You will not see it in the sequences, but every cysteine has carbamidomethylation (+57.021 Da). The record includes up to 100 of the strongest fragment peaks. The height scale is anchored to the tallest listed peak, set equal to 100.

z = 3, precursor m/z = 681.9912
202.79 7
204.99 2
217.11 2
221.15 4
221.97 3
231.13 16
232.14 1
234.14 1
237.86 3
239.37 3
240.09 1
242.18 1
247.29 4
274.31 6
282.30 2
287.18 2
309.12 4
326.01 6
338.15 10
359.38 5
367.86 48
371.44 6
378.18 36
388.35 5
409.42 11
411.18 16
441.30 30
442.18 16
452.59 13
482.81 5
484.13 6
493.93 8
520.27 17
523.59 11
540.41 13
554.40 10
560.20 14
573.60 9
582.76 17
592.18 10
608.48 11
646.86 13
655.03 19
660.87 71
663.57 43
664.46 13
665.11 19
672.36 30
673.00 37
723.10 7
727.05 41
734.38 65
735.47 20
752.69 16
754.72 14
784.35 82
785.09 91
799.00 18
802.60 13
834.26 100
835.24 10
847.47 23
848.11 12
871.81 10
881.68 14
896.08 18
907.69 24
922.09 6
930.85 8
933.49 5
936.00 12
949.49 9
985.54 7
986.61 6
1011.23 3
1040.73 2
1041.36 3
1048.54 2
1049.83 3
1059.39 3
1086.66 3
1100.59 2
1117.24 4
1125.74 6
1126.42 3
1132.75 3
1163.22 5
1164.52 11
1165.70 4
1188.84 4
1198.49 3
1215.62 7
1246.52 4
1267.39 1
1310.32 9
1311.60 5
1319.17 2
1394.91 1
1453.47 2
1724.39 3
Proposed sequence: (+26)-FGFVDAQKEDM(ox)PPEHVR
Confidence: strong, 90%
Competing matches: none in contention
Theoretical neutral mass: 2042.9520 Da | Precursor error: -0.1 ppm | Explained intensity: 42% | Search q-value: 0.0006 | Organism: Homo sapiens
Annotated peaks: 231.13 (b2); 274.31 (y2); 367.86 (y6(2+)); 378.18 (b3); 411.18 (y3); 441.30 (y7(2+)); 523.59 (y13(3+)); 540.41 (y4); 554.40 (y9-H2O(2+)); 582.76 (b10(2+)); 592.18 (b5); 646.86 (b11-H2O(2+)); 727.05 (y12(2+)); 734.38 (y6); 735.47 (y6 isotope); 752.69 (b13(2+)); 784.35 (y13(2+)); 834.26 (y14(2+)); 907.69 (y15(2+)); 1048.54 (b9)

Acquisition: Source species: Homo sapiens. enzyme=trypsin. Fragment tolerance: 0.5 m/z.